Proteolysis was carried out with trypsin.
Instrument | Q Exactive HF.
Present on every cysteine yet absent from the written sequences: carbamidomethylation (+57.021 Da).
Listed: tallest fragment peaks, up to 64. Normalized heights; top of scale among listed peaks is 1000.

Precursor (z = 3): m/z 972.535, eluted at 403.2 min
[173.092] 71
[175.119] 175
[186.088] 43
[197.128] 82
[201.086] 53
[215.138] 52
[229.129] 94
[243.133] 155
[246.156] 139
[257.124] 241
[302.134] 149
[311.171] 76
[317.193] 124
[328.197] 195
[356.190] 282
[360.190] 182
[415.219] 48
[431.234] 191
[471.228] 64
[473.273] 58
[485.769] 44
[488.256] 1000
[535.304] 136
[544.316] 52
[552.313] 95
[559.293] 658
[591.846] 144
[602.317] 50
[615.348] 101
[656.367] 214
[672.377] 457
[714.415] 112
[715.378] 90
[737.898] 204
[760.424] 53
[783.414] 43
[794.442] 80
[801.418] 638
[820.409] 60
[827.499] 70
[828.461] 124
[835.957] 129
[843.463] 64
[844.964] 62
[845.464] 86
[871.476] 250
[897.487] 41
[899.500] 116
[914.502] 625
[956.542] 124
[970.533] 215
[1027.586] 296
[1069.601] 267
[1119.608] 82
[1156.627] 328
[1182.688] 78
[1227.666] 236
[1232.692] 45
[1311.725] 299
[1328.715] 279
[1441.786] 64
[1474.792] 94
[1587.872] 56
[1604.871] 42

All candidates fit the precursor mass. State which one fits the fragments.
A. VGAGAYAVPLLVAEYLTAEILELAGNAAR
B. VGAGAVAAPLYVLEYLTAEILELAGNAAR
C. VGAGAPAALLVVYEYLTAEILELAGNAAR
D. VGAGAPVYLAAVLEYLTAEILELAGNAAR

D

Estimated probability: 99%
Ion assignments:
m/z 173.092: internal TA
m/z 175.119: y1
m/z 186.088: internal NA
m/z 197.128: internal PV
m/z 201.086: internal AE
m/z 215.138: internal LT
m/z 229.129: y2-NH3
m/z 243.133: internal LE
m/z 246.156: y2
m/z 257.124: internal NAA
m/z 302.134: internal TAE
m/z 317.193: y3
m/z 328.197: a5
m/z 356.190: b5
m/z 360.190: internal PVY
m/z 415.219: internal LTAE
m/z 431.234: y4
m/z 471.228: y5-NH3
m/z 473.273: internal PVYL
m/z 488.256: y5
m/z 552.313: b7
m/z 559.293: y6
m/z 615.348: internal PVYLAA
m/z 672.377: y7
m/z 715.378: b8
m/z 783.414: y8-H2O
m/z 801.418: y8
m/z 828.461: b9
m/z 899.500: b10
m/z 914.502: y9
m/z 970.533: b11
m/z 1027.586: y10
m/z 1069.601: b12
m/z 1156.627: y11
m/z 1182.688: b13
m/z 1227.666: y12
m/z 1311.725: b14
m/z 1328.715: y13
m/z 1441.786: y14
m/z 1474.792: b15
m/z 1587.872: b16
m/z 1604.871: y15